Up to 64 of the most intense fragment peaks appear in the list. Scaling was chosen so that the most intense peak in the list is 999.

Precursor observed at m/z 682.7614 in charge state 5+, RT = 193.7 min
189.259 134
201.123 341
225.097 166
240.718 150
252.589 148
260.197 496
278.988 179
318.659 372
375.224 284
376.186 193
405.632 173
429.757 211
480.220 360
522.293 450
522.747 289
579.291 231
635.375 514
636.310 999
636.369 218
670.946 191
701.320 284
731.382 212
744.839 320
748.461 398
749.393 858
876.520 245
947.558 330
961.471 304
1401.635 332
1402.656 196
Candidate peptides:
- HSTPGVGLISPPPHHDIYSIEDLAQLIFDLK, 0.90
Calculated monoisotopic mass: 3408.7718 Da | Bonds covered: 12 of 30 | From protein: Glutamate synthase [NADPH] large chain (gltB, Q8KFC6) | Location: 993-1023 | Neutral mass: 3408.771 Da
Labelled peaks:
  260.197 y2+
  375.224 y3+
  522.293 y4+
  635.375 y5+
  748.461 y6+
  876.520 y7+
  947.558 y8+
  225.097 b2+
  480.220 b5+
  579.291 b6+
  636.310 b7+
  318.659 b7++
  749.393 b8+
  429.757 y7-H2O++
  731.382 b8-H2O+
  201.123 int IS
  376.186 int IFD

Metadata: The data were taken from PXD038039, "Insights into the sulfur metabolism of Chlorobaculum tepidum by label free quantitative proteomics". Species of origin: Chlorobaculum tepidum TLS. Recorded for this sample: material: whole cell lysate; time: 20 hours post incubation. Protease: trypsin. MS/MS fragmentation: HCD.